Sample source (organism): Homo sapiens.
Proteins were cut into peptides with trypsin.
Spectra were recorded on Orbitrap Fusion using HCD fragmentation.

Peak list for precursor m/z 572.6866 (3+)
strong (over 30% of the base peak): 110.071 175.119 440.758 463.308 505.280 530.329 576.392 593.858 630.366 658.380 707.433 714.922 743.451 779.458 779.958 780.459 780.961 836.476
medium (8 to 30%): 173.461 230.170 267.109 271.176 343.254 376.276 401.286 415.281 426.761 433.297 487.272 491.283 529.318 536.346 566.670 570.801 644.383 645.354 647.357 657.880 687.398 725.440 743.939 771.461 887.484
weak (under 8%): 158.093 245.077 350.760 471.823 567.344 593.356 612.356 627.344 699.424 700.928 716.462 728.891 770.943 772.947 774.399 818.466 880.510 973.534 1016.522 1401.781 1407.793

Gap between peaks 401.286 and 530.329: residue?
The spacing of 129.043 matches glutamate (E), whose residue mass is 129.043.

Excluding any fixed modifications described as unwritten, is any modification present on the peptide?
Yes, it has a TMT 6/10/11-plex tag on the N-terminus and a TMT 6/10/11-plex tag on K2.

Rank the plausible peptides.
- [+229.1629]-LK[+229.1629]ELEDEILR (confidence 90%)

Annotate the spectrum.
175.119 [y1]; 401.286 [y3]; 530.329 [y4]; 645.354 [y5]; 774.399 [y6]; 887.484 [y7]; 1016.522 [y8]; 687.398 [y9^2]; 343.254 [b1]; 350.760 [b2^2]; 415.281 [b3^2]; 471.823 [b4^2]; 536.346 [b5^2]; 593.858 [b6^2]; 658.380 [b7^2]; 714.922 [b8^2]; 771.461 [b9^2]; 158.093 [y1-17]; 271.176 [y2-17]; 627.344 [y5-18]; 463.308 [b4-17^2]; 230.170 [intact tag]
Likely interfering peptide: [+229.1629]-IGETLHEMLSK[+229.1629], 3+, precursor 572.66. Ions: 376.276 [y1]; 529.318 [b3]; 576.392 [y3]; 630.366 [b4]; 707.433 [y4]; 743.451 [b5]; 836.476 [y5]; 880.510 [b6]; 973.534 [y6]